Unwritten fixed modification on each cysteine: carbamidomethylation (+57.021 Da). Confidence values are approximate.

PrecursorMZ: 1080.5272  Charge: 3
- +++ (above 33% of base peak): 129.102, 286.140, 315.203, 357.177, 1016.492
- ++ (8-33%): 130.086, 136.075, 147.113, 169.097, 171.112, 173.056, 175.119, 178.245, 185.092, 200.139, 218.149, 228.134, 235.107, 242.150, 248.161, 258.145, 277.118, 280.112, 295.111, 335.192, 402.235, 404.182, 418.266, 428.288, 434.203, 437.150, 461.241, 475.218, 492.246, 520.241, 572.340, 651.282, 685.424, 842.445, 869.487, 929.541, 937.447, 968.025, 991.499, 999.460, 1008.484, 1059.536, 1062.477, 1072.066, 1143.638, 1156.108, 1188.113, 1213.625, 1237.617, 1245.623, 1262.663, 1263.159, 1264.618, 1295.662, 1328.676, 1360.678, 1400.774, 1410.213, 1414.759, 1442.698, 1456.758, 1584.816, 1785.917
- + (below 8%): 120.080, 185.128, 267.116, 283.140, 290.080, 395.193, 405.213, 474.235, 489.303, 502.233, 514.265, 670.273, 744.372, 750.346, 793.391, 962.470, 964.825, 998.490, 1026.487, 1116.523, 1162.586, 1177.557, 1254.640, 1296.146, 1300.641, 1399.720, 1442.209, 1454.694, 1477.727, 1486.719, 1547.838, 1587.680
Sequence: DGLAYMVDGNKVQSLQGSDM[Oxidation]ARW[Oxidation]LGLSPAK
Confidence: 0.75
Other candidates: DGLAYM[Oxidation]VDGNKVQSLQGSDM[Oxidation]ARWLGLSPAK (prob. 0.15)
Measured neutral mass: 3238.560 Da
Ions assigned (best match): 129.102: y(1)-H2O | 130.086: y(1)-NH3 | 136.075: immonium Y | 147.113: y(1) | 173.056: b(2) | 200.139: y(2)-H2O | 218.149: y(2) | 242.150: GLA internal | 258.145: a(3) | 286.140: b(3) | 315.203: y(3) | 357.177: b(4) | 402.235: y(4) | 405.213: GLAY internal | 492.246: a(5) | 502.233: b(5)-H2O | 520.241: b(5) | 572.340: y(6) | 651.282: b(6) | 685.424: y(7) | 750.346: b(7) | 869.487: y(8)-H2O | 1156.108: y(22)-CH4SO 2+ | 1188.113: y(22) 2+ | 1213.625: y(23)-CH4SO 2+ | 1245.623: y(23) 2+ | 1328.676: y(25)-CH4SO 2+ | 1360.678: y(25) 2+ | 1410.213: y(26)-CH4SO 2+ | 1442.209: y(26) 2+ | 1454.694: b(27)-NH3 2+ | 1456.758: y(14)-CH4SO | 1477.727: y(27) 2+ | 1584.816: y(15)-CH4SO
Probable second peptide in the scan: QVKEEFGSIDVLVNNAGITK, 2+, precursor 1081.08. Ions: 228.134: b(2) | 248.161: y(2) | 418.266: y(4) | 489.303: y(5) | 929.541: y(9) | 1143.638: y(11) | 1400.774: y(14) | 1547.838: y(15)

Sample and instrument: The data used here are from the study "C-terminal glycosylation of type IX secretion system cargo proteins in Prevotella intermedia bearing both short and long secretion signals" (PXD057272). Organism: Prevotella intermedia ATCC 25611 = DSM 20706. Enzymatic digestion was performed using trypsin. MS used: Orbitrap Fusion Lumos.